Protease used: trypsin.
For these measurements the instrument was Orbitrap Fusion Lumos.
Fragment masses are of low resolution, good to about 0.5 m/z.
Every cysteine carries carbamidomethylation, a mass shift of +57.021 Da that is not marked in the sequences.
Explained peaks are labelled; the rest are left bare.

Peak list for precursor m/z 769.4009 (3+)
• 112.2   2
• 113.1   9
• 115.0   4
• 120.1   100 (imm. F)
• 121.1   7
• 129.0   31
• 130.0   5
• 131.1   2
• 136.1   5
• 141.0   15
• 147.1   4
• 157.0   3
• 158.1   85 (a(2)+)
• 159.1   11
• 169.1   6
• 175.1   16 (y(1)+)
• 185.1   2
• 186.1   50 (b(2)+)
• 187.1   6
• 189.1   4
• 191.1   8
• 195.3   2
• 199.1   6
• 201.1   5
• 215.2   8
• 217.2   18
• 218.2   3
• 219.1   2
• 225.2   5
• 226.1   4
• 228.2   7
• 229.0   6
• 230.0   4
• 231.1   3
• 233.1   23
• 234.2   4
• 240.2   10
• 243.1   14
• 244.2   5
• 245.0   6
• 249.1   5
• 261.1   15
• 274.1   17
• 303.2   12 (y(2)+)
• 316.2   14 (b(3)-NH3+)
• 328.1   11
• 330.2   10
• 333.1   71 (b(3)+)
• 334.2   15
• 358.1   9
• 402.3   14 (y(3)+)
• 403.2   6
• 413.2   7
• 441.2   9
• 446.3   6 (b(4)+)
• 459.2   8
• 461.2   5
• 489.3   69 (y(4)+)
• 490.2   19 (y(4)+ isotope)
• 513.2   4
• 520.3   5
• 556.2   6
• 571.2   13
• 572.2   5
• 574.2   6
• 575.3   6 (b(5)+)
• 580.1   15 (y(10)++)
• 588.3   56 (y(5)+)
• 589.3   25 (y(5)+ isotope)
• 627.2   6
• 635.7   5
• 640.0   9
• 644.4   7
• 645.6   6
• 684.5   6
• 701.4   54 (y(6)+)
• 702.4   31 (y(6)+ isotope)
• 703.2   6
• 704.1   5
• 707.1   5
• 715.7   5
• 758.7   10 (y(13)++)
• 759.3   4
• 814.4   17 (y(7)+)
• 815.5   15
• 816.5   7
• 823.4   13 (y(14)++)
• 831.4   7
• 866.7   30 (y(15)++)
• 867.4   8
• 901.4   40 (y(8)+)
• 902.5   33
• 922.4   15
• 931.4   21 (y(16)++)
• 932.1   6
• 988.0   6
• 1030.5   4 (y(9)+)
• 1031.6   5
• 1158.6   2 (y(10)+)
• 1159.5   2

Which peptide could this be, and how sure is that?
NAFLESELDEKESLLVSVQR - near certain, 99%

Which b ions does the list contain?
b2, b3, b4 and b5.

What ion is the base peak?
m/z 120.1 corresponds to imm. F, i.e. the immonium ion of phenylalanine.

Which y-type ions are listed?
y1, y2, y3, y4, y5, y6, y7, y8, y9, y10, y13, y14, y15 and y16.

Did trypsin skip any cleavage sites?
1, namely after K11.